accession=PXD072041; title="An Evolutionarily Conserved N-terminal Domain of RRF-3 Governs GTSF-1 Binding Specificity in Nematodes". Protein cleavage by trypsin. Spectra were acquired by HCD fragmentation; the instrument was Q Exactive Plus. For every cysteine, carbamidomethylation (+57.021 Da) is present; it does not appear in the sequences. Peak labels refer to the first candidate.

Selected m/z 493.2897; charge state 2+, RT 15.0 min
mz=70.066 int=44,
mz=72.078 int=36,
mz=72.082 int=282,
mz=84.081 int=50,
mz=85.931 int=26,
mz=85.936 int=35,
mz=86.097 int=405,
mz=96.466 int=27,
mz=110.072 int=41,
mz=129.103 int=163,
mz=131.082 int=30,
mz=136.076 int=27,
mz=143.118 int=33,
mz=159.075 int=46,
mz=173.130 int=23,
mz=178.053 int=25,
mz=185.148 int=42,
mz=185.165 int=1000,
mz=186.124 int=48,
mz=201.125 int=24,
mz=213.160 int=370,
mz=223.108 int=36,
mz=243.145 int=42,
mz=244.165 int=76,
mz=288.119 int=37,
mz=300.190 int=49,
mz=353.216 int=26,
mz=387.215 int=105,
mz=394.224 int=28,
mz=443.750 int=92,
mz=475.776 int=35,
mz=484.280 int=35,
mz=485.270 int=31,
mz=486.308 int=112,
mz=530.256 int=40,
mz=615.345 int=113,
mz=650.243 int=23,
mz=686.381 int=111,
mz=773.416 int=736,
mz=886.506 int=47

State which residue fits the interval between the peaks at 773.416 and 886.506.
The residue mass of leucine or isoleucine (L/I) is 113.084, which matches the gap of 113.090.

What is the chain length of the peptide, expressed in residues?
Number of residues: 10.

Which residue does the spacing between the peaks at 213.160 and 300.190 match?
The two peaks differ by 87.030; this matches serine (S), residue mass 87.032.

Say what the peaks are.
244.165 [y2 +PK], 486.308 [y5 +GGK], 615.345 [y6 +E], 686.381 [y7 +A], 773.416 [y8 +S], 387.215 [y8^2], 886.506 [y9 +I], 443.750 [y9^2], 213.160 [b2 +VI], 300.190 [b3 +S], 129.103 [y1-H2O], 353.216 [b4-H2O], 185.165 [a2], 484.280 [p-H2O^2], 131.082 [internal-SA-CO], 159.075 [internal-SA], 173.130 [internal-IS-CO], 186.124 [internal-GK], 201.125 [internal-IS], 243.145 [internal-GGK], 288.119 [internal-SAE], 70.066 [Imm-P], 72.082 [Imm-V], 84.081 [Imm-K-NH3], 86.097 [Imm-L/I]

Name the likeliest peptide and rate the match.
VISAEGGKPK
P(correct): 98%

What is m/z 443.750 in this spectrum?
Identity of m/z 443.750: y9^2 - the last 9 residues (ISAEGGKPK), charge 2+.